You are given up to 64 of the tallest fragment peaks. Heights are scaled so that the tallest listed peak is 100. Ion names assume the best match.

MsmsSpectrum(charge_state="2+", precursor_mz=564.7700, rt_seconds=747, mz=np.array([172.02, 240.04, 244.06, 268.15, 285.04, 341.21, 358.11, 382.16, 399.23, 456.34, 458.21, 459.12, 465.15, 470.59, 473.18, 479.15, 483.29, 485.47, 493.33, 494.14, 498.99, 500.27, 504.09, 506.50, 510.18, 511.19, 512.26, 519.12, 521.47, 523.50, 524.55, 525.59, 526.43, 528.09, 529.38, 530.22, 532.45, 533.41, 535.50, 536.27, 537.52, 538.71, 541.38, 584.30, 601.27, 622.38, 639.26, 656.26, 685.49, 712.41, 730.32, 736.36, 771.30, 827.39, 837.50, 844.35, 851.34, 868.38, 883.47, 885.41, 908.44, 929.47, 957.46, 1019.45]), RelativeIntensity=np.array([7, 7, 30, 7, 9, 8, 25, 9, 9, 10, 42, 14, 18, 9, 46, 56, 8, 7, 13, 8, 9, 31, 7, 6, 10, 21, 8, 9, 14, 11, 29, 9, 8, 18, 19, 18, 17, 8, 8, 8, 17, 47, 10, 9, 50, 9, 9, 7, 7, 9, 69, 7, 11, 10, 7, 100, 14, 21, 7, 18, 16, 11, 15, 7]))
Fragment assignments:
y_2 +PK 244.06
y_3 +N 358.11
y_4 +D 473.18
y_5 +Q 601.27
y_6 +E 730.32
y_7 +N 844.35
y_8 +L 957.46
y_8^2 479.15
b_2 +GN 172.02
b_3 +L 285.04
b_4 +N 399.23
b_5 +E 528.09
b_6 +Q 656.26
b_7 +D 771.30
b_8 +N 885.41
b_3-NH3 268.15
b_4-NH3 382.16
b_5-H2O 510.18
b_5-NH3 511.19
b_6-NH3 639.26
b_8-NH3 868.38
b_5-NH3 M+1 512.26
Ranked matches:
1. GNLNEQDNPK - 0.99
Molecular formula: C45H73N15O19
Theoretical neutral mass: 1127.5207 Da
Precursor error: +4.2 ppm
Intensity explained: 51%
Backbone bonds with an ion: 7 of 9
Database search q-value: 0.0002
Order not fixed by the main ion series: G1-N2, P9-K10

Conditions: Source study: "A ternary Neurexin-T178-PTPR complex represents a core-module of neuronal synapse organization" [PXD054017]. Species in the dataset: Mus musculus and Rattus norvegicus. Recorded for this sample: material: brain membrane fraction; treatment: affinity purification with anti-NRX1-3; method: Orbitrap Elite, CID top10. Enzyme: trypsin. Peptides were fragmented with CID. Fragment tolerance: 0.5 m/z.